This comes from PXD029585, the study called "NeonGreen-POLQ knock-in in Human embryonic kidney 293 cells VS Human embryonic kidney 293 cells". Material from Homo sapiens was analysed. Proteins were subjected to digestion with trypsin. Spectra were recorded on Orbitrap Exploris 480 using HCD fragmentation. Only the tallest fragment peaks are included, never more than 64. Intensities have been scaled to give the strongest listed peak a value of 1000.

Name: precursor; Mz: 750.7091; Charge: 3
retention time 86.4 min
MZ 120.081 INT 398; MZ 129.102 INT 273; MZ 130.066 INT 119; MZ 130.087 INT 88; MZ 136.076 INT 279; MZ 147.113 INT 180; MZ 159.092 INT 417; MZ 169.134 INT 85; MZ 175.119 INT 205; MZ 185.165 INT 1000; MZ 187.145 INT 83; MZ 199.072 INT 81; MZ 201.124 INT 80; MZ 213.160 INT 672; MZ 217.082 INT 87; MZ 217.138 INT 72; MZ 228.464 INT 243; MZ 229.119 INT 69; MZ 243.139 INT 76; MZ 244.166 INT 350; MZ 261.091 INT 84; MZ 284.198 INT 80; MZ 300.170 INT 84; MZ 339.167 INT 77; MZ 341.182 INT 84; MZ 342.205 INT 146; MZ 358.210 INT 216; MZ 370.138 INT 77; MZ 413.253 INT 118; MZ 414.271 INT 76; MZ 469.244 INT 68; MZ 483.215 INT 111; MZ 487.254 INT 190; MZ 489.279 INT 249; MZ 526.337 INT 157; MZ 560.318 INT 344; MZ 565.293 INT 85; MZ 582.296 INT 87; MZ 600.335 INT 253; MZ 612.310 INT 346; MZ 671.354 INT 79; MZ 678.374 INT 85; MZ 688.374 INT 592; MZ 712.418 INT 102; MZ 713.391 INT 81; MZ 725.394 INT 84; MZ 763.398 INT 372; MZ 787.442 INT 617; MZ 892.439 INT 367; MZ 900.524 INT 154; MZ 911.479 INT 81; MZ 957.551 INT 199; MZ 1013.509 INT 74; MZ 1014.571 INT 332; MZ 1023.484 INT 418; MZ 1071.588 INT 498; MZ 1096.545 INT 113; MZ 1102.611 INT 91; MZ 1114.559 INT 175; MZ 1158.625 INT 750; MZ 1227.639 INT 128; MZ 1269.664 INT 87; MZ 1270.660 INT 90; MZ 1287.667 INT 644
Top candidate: NKGIIWGEDTLMEYLENPK [0.99]
Modifications: none
Formula: C101H156N24O32S
Calculated monoisotopic mass: 2249.1038 Da
Precursor mass error: +0.7 ppm
Share of listed intensity explained: 33%
Protein match: Cytochrome c (CYCS, P99999)
Position in protein: 55-73
Organism: Homo sapiens
Precursor neutral mass: 2249.105 Da
Matched peaks:
* 129.10 = y1-H2O+
* 130.09 = y1-NH3+
* 136.08 = immonium Y
* 147.11 = y1+
* 159.09 = immonium W
* 244.17 = y2+
* 284.20 = internal GII
* 300.17 = b3+
* 341.18 = y3-NH3+
* 358.21 = y3+
* 413.25 = b4+
* 469.24 = y4-H2O+
* 487.25 = y4+
* 526.34 = b5+
* 600.34 = y5+
* 712.42 = b6+
* 763.40 = y6+
* 892.44 = y7+
* 1013.51 = b9+
* 1023.48 = y8+
* 1096.55 = b10-H2O+
* 1114.56 = b10+
* 1227.64 = b11+
Likely co-fragmented peptide: LQWHLPEGAAFSWLPNPER (3+, m/z 750.05): y1+ 175.12, b4+ 565.29, y5+ 612.31, b5+ 678.37, y6+ 725.39, y7+ 911.48